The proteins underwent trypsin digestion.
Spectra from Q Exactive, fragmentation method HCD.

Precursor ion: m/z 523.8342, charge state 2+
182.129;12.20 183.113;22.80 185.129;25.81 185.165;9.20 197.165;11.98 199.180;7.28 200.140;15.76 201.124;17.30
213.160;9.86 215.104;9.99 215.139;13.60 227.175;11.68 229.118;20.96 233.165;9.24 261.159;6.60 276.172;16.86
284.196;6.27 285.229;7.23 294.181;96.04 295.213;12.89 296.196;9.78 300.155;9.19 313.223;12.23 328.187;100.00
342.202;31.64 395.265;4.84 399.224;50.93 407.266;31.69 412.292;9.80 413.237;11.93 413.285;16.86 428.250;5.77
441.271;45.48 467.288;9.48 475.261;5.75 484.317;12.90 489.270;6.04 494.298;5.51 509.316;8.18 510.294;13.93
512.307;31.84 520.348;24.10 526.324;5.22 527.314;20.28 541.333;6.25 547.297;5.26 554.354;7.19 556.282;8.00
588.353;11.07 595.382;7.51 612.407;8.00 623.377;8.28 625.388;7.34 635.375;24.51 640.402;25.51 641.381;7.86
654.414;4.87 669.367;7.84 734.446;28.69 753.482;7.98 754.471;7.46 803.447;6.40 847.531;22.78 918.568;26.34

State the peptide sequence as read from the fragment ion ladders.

In neutral form, the 2+ precursor at m/z 523.8342 has a mass of 1045.654 Da.

With water plus a proton (19.018) as the starting point, the y ladder from the C-terminus reads:
y2 294.181: +275.163 = a gap consistent with F + K
y3 407.266: +113.085 = L/I
y4 520.348: +113.082 = L/I
y5 635.375: +115.027 = D
y6 734.446: +99.071 = V
y7 847.531: +113.085 = L/I
y8 918.568: +71.037 = A
Gap between the last y ion and the whole peptide (MH+): 128.09 = K

From a start of one proton (1.007), the b ions read from the N-terminal end:
b2 200.140: +199.133 = a gap consistent with A + K
b3 313.223: +113.083 = L/I
b4 412.292: +99.069 = V
b5 527.314: +115.022 = D
b6 640.402: +113.088 = L/I
b7 753.482: +113.080 = L/I
End of the b ladder to MH+ - H2O: 275.17 = a gap consistent with F + K

These steps get as far as KALVDLL[275.163 Da], leaving the gaps open. Each L may be isoleucine.

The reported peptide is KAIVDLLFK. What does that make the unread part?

The gap of 275.163 is FK, calculated 275.163.
Peptide mass: 1045.654 Da (calculated).

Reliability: 0.99
Fragment assignments: 182.13 [b2-H2O+] | 183.11 [b2-NH3+] | 185.13 [int AI] | 185.17 [int IV-CO] | 199.18 [int LL-CO] | 200.14 [b2+] | 201.12 [int DL-CO] | 213.16 [int IV] | 215.10 [int VD] | 227.18 [int LL] | 229.12 [int DL] | 233.17 [int LF-CO] | 261.16 [int LF] | 276.17 [y2-H2O+] | 284.20 [int AIV] | 285.23 [a3+] | 294.18 [y2+] | 295.21 [b3-H2O+] | 296.20 [b3-NH3+] | 313.22 [b3+] | 328.19 [int IVD] | 342.20 [int DLL] | 395.27 [b4-NH3+] | 399.22 [int AIVD] | 407.27 [y3+] | 412.29 [b4+] | 441.27 [int IVDL] | 489.27 [int DLLF] | 510.29 [b5-NH3+] | 520.35 [y4+] | 527.31 [b5+] | 612.41 [a6+] | 623.38 [b6-NH3+] | 635.38 [y5+] | 640.40 [b6+] | 734.45 [y6+] | 753.48 [b7+] | 847.53 [y7+] | 918.57 [y8+]